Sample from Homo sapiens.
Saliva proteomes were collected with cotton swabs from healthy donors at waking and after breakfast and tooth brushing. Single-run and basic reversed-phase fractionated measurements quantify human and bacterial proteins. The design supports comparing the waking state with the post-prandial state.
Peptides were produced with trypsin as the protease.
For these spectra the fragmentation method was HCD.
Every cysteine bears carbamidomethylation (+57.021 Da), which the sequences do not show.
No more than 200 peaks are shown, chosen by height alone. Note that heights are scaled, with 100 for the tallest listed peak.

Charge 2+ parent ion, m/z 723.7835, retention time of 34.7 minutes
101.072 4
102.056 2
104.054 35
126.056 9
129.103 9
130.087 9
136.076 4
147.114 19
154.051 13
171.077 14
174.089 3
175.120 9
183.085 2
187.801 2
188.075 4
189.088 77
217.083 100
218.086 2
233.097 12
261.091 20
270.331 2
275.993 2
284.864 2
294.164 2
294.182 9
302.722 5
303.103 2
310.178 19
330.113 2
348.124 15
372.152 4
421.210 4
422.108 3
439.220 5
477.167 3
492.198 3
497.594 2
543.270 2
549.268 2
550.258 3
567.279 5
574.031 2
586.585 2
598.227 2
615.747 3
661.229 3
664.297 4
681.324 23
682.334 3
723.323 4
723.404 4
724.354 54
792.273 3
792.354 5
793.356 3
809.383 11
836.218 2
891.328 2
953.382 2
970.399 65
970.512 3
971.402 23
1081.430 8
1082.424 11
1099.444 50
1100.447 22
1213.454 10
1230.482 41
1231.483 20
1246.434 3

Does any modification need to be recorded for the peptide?
Yes, namely deamidation on Q6.

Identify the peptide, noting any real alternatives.
SEMECQ(deam)NQEYK
How sure: 0.98

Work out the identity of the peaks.
101.072 imm. Q, 102.056 imm. E, 104.054 imm. M, 129.103 y1-18, 130.087 y1-17, 136.076 imm. Y, 147.114 y1, 189.088 a2, 217.083 b2, 218.086 b2 isotope, 233.097 internal-EM-28, 261.091 internal-EM, 310.178 y2, 330.113 b3-18, 348.124 b3, 372.152 internal-Q(deam)NQ, 421.210 y3-18, 439.220 y3, 477.167 b4, 549.268 y4-18, 550.258 y4-17, 567.279 y4, 615.747 y9^2+, 664.297 y5-17, 681.324 y5, 792.354 y6-18, 793.356 y6-18 isotope, 970.399 y7, 971.402 y7 isotope, 1081.430 y8-18, 1082.424 y8-17, 1099.444 y8, 1100.447 y8 isotope, 1213.454 y9-17, 1230.482 y9, 1231.483 y9 isotope

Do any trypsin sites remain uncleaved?
None.

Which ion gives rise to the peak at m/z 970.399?
The m/z 970.399 peak is y7, meaning the last 7 residues (CQNQEYK), charge 1+.

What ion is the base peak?
mz=217.083; ion=b2; description=the first 2 residues (SE), charge 1+